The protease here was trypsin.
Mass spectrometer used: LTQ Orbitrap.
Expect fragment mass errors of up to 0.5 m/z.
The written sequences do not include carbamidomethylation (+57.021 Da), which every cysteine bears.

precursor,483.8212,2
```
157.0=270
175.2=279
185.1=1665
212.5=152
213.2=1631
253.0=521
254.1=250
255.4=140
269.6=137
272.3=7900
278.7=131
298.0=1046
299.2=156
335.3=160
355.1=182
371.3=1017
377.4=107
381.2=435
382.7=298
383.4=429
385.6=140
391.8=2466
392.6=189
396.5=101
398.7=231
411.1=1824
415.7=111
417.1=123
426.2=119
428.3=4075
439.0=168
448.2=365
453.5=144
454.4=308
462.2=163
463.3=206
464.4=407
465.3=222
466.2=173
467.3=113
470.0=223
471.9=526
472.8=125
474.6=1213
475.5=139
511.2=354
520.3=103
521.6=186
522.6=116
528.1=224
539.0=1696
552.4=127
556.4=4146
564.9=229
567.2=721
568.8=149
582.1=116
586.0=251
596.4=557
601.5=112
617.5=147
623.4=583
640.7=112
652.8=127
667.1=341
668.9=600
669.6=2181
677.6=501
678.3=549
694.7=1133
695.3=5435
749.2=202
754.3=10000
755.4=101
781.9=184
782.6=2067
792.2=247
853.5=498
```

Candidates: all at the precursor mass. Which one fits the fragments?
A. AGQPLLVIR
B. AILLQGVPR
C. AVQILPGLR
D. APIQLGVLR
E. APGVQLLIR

Answer: B

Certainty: 0.99
Annotation: 272.3 (y2) | 695.3 (b7) | 556.4 (y5) | 428.3 (y4) | 391.8 (y7^2) | 669.6 (y6) | 782.6 (y7) | 185.1 (b2) | 474.6 (parent-H2O^2) | 298.0 (b3) | 371.3 (y3) | 596.4 (b6) | 677.6 (b7-H2O) | 175.2 (y1)